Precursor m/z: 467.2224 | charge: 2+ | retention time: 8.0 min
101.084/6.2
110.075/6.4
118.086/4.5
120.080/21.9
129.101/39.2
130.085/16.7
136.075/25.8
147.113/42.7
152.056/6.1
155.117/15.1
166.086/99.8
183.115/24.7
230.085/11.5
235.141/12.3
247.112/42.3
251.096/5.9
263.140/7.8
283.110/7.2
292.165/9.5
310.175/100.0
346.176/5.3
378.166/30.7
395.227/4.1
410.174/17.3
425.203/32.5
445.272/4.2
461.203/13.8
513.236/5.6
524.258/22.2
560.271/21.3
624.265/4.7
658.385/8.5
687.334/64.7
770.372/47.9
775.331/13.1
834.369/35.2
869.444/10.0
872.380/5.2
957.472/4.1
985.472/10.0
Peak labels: y1 +K (147.11), y2 +Y (310.18), y3 +D (425.20), y5 +YV (687.33), y6 +M(+15.99) (834.37), b2 +VM(+15.99) (247.11), b3 +Y (410.17), b5 +VD (624.27), y1-H2O (129.10), y1-NH3 (130.09), y2-H2O (292.17), y6-CH4SO (770.37), b3-CH4SO (346.18), b5-CH4SO (560.27), internal YV (263.14), internal YVD (378.17), Y immonium (136.08)
Peptide candidates:
1. VM(+15.99)YVDYK [99%]
PTMs: oxidation on M2; Molecular formula: C43H64N8O13S; Theoretical neutral mass: 932.4314 Da; Share of listed intensity explained: 63%; Backbone bonds with an ion: 6 of 6; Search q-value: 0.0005; Observed mass: 932.430 Da; Order not shown by the fragments: none

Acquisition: The enzyme used for digestion was trypsin.